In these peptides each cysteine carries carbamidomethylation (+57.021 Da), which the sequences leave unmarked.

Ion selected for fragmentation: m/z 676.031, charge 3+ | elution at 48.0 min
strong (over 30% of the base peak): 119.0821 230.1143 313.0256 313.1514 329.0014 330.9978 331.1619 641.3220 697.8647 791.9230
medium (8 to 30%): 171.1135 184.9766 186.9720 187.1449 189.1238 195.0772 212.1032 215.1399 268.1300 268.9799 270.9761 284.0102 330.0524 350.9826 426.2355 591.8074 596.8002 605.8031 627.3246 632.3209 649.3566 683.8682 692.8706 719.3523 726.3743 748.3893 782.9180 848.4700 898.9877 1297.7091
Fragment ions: 189.1238 = y_2; 1297.7091 = y_14; 649.3566 = y_14^2; 692.8706 = y_15^2; 791.9230 = y_17^2; 848.4700 = y_18^2; 898.9877 = y_19^2; 230.1143 = b_2; 331.1619 = b_3; 171.1135 = y_2-H2O; 683.8682 = y_15-H2O^2; 782.9180 = y_17-H2O^2; 212.1032 = b_2-H2O; 313.1514 = b_3-H2O; 426.2355 = b_4-H2O; 187.1449 = int(TL-CO); 215.1399 = int(TL)
Best candidate: TQTLPTSPAGAHGPHSLALGL (probable, 90%)
Chemical formula: C89H144N26O28
Calculated monoisotopic mass: 2025.0643 Da
Share of listed intensity explained: 44%
Protein: von Willebrand factor C and EGF domain-containing protein (VWCE, Q96DN2)
Protein positions: 810-830
Observed mass: 2025.071 Da
Residues the ladder does not order: T1-Q2, P5-T6, P8-L19, G20-L21

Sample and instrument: The sample derives from Homo sapiens. MS2 fragmentation method: HCD.